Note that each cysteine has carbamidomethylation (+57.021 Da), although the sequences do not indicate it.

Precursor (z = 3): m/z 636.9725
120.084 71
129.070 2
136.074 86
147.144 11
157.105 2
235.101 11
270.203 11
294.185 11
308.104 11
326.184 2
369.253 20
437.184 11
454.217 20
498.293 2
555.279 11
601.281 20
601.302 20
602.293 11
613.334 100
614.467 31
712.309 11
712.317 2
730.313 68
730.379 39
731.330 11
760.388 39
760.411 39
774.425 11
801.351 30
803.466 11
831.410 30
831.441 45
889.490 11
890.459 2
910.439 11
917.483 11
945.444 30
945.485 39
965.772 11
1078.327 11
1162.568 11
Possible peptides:
#1 RIVEDFANYAEFCFK 99%
Modified residues: only the fixed ones | Precursor mass error: +4.2 ppm
Fragment assignments: [(294.185, "y2"), (454.217, "y3"), (601.281, "y4"), (730.313, "y5"), (801.351, "y6"), (270.203, "b2"), (369.253, "b3"), (498.293, "b4"), (613.334, "b5"), (760.388, "b6"), (831.441, "b7"), (945.485, "b8"), (437.184, "y3-NH3"), (712.309, "y5-H2O"), (1162.568, "b10-NH3"), (917.483, "a8"), (308.104, "internal FC"), (136.074, "Y immonium"), (602.293, "y4+i")]

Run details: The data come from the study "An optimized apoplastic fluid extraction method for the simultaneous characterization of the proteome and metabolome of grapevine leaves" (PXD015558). Species of origin: Vitis vinifera. Proteins were subjected to digestion with trypsin. Tandem mass spectra were obtained on TripleTOF 6600.